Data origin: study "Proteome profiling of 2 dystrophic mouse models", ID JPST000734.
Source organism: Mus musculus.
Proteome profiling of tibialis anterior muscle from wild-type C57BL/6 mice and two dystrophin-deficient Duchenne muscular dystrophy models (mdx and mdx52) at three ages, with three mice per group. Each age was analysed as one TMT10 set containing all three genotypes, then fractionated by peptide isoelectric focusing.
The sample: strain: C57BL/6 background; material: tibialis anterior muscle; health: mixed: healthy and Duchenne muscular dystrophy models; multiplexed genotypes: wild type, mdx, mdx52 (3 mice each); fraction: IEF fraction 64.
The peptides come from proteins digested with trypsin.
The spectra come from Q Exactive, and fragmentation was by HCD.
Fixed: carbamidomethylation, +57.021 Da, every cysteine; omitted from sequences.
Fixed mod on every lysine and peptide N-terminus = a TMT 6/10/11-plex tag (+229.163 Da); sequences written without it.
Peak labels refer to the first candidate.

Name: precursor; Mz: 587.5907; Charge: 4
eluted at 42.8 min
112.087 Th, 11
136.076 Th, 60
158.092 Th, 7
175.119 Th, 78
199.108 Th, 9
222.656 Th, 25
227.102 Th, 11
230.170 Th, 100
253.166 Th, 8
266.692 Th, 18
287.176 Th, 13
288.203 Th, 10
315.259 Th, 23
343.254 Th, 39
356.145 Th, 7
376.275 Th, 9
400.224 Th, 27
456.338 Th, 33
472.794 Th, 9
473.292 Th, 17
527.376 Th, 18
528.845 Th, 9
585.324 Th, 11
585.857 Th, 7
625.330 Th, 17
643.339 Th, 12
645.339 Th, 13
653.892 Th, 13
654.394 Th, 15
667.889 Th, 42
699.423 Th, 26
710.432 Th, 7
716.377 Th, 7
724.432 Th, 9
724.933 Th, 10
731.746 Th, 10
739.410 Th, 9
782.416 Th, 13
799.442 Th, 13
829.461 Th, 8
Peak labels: 175.12 y1, 222.66 y3++, 287.18 y4++, 799.44 y6, 400.22 y6++, 343.25 b1, 456.34 b2, 527.38 b3, 699.42 b5, 528.85 b6++, 667.89 b8++, 724.43 b9++, 158.09 y1-NH3, 782.42 y6-NH3, 315.26 a1, 199.11 internal TP, 227.10 internal PE, 356.15 internal PEE, 473.29 internal DK, 625.33 internal PEELR, 645.34 internal GDKN(deam), 112.09 R-NH3 immonium, 136.08 Y immonium, 230.17 whole tag, 724.93 b9++ isotope
Candidates, best first:
1. ILAGDKN(deam)YITPEELRR (medium)